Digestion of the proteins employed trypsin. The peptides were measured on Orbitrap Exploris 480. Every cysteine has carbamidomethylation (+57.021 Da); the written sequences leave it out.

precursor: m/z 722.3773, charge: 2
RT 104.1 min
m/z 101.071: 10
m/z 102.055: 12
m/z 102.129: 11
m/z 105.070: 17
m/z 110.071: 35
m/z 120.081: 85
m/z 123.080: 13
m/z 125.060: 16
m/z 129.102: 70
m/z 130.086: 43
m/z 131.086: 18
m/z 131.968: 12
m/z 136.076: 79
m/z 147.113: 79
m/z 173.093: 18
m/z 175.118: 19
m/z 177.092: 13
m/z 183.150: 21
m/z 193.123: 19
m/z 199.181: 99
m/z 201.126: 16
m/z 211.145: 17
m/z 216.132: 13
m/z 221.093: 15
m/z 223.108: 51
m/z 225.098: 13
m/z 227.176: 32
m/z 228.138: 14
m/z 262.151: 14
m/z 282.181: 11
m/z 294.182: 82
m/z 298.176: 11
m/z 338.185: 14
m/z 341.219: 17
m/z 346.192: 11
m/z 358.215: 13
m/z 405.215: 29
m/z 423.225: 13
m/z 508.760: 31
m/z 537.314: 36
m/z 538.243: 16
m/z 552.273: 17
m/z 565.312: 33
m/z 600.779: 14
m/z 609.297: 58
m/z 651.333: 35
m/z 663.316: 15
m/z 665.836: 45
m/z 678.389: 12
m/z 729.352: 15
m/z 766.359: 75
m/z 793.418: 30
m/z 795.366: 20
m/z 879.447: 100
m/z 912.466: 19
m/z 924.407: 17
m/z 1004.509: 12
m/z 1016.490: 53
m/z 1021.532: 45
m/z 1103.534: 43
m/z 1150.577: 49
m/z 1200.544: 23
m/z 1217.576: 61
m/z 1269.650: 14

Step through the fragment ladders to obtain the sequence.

A precursor at m/z 722.3773 with charge 2+ means a neutral mass of 1442.740 Da.

y ions in order from the C-terminus, measured from water plus a proton (19.018):
y1 147.113: +128.095 = K
y2 294.182: +147.069 = F
y3 423.225: +129.043 = E
y4 538.243: +115.018 = D
y5 651.333: +113.090 = L/I
y6 766.359: +115.026 = D
y7 879.447: +113.088 = L/I
y8 1016.490: +137.043 = H
y9 1103.534: +87.044 = S
y10 1217.576: +114.042 = N
From the final y ion to the full peptide (MH+): 226.17 = perhaps L/I + L/I

Beginning at a proton (1.007), read the b ions from the N-terminus:
b2 227.176: +226.169 = perhaps L/I + L/I
b3 341.219: +114.043 = N
b5 565.312: +224.093 = a gap that may be H + S (this step gives no order)
b6 678.389: +113.077 = L/I
b7 793.418: +115.029 = D
b9 1021.532: +228.114 = a gap that may be D + L/I, or E + V (this step gives no order)
b10 1150.577: +129.045 = E
Delta (MH+ - H2O - last b): 275.16 = a gap that may be F + K (this step gives no order)

These steps get as far as (226.169 Da)NSHLDLDEFK, leaving the gaps open. L stands for leucine or isoleucine, which have the same mass.

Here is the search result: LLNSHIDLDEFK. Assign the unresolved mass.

226.169 = LL (calculated 226.168)
Whole peptide: calculated 1442.741 Da, measured 1442.740.

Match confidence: almost certain, 99%
Marked peaks: 102.06 (Imm-E) | 110.07 (Imm-H) | 120.08 (Imm-F) | 129.10 (y1-H2O) | 130.09 (y1-NH3) | 147.11 (y1) | 199.18 (a2) | 225.10 (int. SH) | 227.18 (b2) | 294.18 (y2) | 338.19 (int. SHI) | 341.22 (b3) | 405.22 (y3-H2O) | 423.23 (y3) | 508.76 (y8++) | 537.31 (a5) | 538.24 (y4) | 552.27 (y9++) | 565.31 (b5) | 600.78 (y10-NH3++) | 609.30 (y10++) | 651.33 (y5) | 665.84 (y11++) | 678.39 (b6) | 766.36 (y6) | 793.42 (b7) | 879.45 (y7) | 1004.51 (b9-NH3) | 1016.49 (y8) | 1021.53 (b9) | 1103.53 (y9) | 1150.58 (b10) | 1200.54 (y10-NH3) | 1217.58 (y10)